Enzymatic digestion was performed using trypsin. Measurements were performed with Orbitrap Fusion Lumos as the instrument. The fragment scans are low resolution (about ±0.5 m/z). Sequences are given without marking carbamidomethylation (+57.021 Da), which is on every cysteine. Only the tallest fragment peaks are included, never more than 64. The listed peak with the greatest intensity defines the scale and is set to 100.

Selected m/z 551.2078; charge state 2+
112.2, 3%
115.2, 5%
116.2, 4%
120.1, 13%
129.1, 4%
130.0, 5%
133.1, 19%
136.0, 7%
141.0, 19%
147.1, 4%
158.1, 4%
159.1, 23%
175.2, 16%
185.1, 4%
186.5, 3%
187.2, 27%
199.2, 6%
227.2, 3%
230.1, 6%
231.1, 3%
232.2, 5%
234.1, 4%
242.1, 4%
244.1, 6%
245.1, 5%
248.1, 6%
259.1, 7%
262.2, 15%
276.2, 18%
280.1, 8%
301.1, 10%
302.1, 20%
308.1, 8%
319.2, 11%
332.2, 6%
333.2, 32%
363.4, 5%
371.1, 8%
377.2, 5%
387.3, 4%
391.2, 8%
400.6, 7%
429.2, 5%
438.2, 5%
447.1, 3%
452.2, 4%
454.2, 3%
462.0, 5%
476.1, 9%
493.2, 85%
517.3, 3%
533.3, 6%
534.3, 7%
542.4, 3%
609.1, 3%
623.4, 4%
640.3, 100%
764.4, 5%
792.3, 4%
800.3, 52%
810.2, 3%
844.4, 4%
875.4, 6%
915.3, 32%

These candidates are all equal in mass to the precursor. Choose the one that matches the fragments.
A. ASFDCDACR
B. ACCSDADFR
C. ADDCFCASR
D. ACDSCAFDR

C, that is, ADDCFCASR. The b and y ion matches total 2 for A, 3 for B, 12 for C and 2 for D.

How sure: 99%
Ion assignments:
imm(F): 120.1
y1-NH3+: 158.1
a2+: 159.1
y1+: 175.2
b2+: 187.2
y2-H2O+: 244.1
y2+: 262.2
b3+: 302.1
y3+: 333.2
y4-NH3+: 476.1
y4+: 493.2
y5+: 640.3
y6+: 800.3
y7+: 915.3